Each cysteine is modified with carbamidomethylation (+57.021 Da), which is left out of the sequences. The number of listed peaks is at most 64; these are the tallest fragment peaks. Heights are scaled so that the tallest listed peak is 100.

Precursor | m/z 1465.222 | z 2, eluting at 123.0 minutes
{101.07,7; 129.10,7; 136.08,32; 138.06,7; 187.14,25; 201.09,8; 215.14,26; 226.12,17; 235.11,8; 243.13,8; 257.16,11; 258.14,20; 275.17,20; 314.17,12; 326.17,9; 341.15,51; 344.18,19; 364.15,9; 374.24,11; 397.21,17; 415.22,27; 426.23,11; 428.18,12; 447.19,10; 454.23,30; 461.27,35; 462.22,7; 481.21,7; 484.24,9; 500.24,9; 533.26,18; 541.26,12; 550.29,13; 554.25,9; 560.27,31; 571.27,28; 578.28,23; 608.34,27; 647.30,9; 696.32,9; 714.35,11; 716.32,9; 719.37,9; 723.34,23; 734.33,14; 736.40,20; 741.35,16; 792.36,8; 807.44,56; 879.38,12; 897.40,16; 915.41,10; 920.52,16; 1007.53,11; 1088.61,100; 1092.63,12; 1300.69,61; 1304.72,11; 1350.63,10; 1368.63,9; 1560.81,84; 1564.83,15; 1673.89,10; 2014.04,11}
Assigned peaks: 275.17 (y2) | 374.24 (y3) | 461.27 (y4) | 608.34 (y5) | 736.40 (y6) | 807.44 (y7) | 920.52 (y8) | 1088.61 (y10) | 1300.69 (y12) | 1560.81 (y14) | 1673.89 (y15) | 2014.04 (y18) | 1007.53 (y18++) | 215.14 (b2) | 344.18 (b3) | 415.22 (b4) | 578.28 (b5) | 741.35 (b6) | 915.41 (b8) | 1368.63 (b12) | 129.10 (y1-H2O) | 257.16 (y2-H2O) | 258.14 (y2-NH3) | 719.37 (y6-NH3) | 326.17 (b3-H2O) | 397.21 (b4-H2O) | 560.27 (b5-H2O) | 723.34 (b6-H2O) | 897.40 (b8-H2O) | 1350.63 (b12-H2O) | 187.14 (a2) | 550.29 (a5) | 201.09 (int. EA) | 226.12 (int. PQ) | 235.11 (int. AY) | 243.13 (int. LE) | 314.17 (int. LEA) | 341.15 (int. PQD) | 364.15 (int. EAY) | 428.18 (int. SPQD) | 454.23 (int. PQDL) | 714.35 (int. PQDLPY) | 101.07 (imm. Q) | 136.08 (imm. Y)
ID: TLEAYYSSPQDLPYPDPAIAQFSVQK via the M+1 peak
Posterior probability: 0.90
Theoretical neutral mass: 2927.4229 Da
Share of listed intensity explained: 81%
Bonds covered: 17 of 25
Protein's organism: Homo sapiens
Precursor neutral mass: 2928.429 Da (M+1 peak)
Order not fixed by the main ion series: T1-L2, P9-D11, P13-Y14, P15-D16, P17-A18, Q25-K26

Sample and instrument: Taxon: Homo sapiens. Triple SILAC (Lys0/Arg0, Lys4/Arg6, Lys8/Arg10) labelling; phosphopeptides enriched by SCX fractionation with TiO2 or by phosphotyrosine immunoprecipitation; proteome fractionated into 10 fractions; TrkA interactome pull-down; LC-MS/MS on Q Exactive. The sample: strain: SH-SY5Y; material: cells; genotype: tetracycline-inducible TrkA expression, induced; treatment: NGF, unstimulated control (SILAC mix); method: Q Exactive, triple SILAC labelling; extract: whole proteome, fractionated; silac time points: 0, 24, 48 h; fraction: F3. Frag. method: HCD.